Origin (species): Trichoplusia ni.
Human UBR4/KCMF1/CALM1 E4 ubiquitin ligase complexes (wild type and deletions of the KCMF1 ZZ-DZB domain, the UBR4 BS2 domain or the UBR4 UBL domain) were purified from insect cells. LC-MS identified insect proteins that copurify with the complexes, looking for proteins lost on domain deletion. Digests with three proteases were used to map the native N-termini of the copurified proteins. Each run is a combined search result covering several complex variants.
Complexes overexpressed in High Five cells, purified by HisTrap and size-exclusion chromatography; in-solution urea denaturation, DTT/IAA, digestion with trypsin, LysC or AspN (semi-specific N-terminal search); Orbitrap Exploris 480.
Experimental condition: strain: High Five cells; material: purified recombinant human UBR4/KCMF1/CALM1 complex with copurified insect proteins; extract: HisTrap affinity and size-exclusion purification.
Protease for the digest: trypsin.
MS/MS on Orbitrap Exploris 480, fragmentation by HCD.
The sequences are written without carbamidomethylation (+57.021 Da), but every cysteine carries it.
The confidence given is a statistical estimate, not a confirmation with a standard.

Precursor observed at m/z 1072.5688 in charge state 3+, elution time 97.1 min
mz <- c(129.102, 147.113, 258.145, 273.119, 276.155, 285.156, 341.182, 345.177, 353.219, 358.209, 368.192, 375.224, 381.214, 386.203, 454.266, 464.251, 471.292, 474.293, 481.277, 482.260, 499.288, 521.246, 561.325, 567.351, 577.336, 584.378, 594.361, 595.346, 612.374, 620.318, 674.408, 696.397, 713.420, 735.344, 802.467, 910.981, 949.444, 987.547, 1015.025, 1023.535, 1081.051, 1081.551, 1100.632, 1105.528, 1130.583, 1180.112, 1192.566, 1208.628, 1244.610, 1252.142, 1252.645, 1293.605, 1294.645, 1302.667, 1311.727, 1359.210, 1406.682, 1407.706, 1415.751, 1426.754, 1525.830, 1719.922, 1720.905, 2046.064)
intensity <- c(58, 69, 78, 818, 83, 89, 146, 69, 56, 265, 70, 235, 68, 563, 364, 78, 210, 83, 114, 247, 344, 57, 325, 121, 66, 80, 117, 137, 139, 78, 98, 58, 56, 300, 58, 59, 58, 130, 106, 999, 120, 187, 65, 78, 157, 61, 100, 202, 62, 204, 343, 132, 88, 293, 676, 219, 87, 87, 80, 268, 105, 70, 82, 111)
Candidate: TGNLLLTSGVVDPQTGHVDPNLGQQISVVEK, 0.99
Error: +0.4 ppm
Cleavages seen: 23 of 30
From protein: Protein 4.1 homolog isoform X1 (LOC113494423, A0A7E5VJS5)
Position in protein: 1627-1657
Protein's organism: Trichoplusia ni
Neutral mass: 3214.685 Da
Ion assignments: y1-H2O (129.102), y1 (147.113), y2-H2O (258.145), b3 (273.119), y2 (276.155), internal GNL (285.156), internal TSGV (345.177), a4 (358.209), b4-H2O (368.192), y3 (375.224), b4 (386.203), a5 (471.292), y4 (474.293), b5-H2O (481.277), b5-NH3 (482.260), b5 (499.288), internal PQTGH (521.246), y5 (561.325), a6 (584.378), b6-H2O (594.361), b6-NH3 (595.346), b6 (612.374), internal PQTGHV (620.318), y6 (674.408), b7-NH3 (696.397), b7 (713.420), y7 (802.467), y17++ (910.981), y9 (987.547), y19-NH3++ (1015.025), y19++ (1023.535), y20++ (1081.051), y20++ M+1 (1081.551), y10 (1100.632), y21++ (1130.583), y22++ (1180.112), y23++ (1208.628), y24++ (1252.142), y24++ M+1 (1252.645), y25++ (1302.667), y12 (1311.727), y26++ (1359.210), y27++ (1415.751), y13 (1426.754), y14 (1525.830), y19 (2046.064)